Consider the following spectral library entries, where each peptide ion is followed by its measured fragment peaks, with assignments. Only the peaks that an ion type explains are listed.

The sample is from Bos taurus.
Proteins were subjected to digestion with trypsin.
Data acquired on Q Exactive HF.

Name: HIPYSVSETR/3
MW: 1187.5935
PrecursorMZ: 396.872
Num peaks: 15
84.0445 38 imm. E-18
86.0967 100 imm. L/I
102.0548 12 imm. E
110.0715 44 imm. H
136.0753 23 imm. Y
175.1184 34 y1
223.1545 23 a2
251.1497 58 b2
276.1663 28 y2
296.1598 17 y5(2+)
492.2397 61 y4
580.2869 12 b5-18
591.3132 34 y5
598.2982 14 b5
678.3353 10 y6
Match confidence: very high

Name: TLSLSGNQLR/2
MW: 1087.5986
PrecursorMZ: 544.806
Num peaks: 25
84.0446 2 imm. Q-17
86.0967 18 imm. L/I
101.0712 6 imm. Q
173.1281 13 LS-28 internal
175.1189 8 y1
187.1439 100 a2
201.1232 8 LS internal
215.1387 34 b2
242.1487 1 QL internal
284.1599 12 b3-18
288.2030 2 y2
302.1711 11 b3
337.6820 1 y6(2+)
397.2447 3 b4-18
428.7352 4 y8-18(2+)
485.2765 2 y9-18(2+)
530.3066 2 y4
535.8012 2 precursor-18(2+)
587.3256 15 y5
656.3513 2 y6-18
674.3571 42 y6
787.4391 12 y7
856.4590 3 y8-18
857.4465 2 y8-17
874.4715 59 y8
Match confidence: very high

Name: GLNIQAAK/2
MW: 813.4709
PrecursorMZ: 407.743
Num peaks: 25
84.0447 2 imm. Q-17
84.0813 6 imm. K-17
86.0968 76 imm. L/I
87.0557 13 imm. N
101.0711 5 imm. Q
129.1025 10 y1-18
130.0863 5 y1-17
143.1179 100 a2
147.1127 11 y1
171.1128 23 b2
200.1032 2 QA internal
200.1395 8 y2-18
218.1499 5 y2
228.1340 5 LN internal
285.1546 6 b3
289.1862 11 y3
356.1930 4 NIQ internal
398.7369 2 precursor-18(2+)
399.2357 5 y4-18
400.2186 7 y4-17
417.2466 11 y4
427.2295 4 NIQA internal
530.3301 9 y5
627.3452 6 y6-17
644.3727 24 y6
Match confidence: very high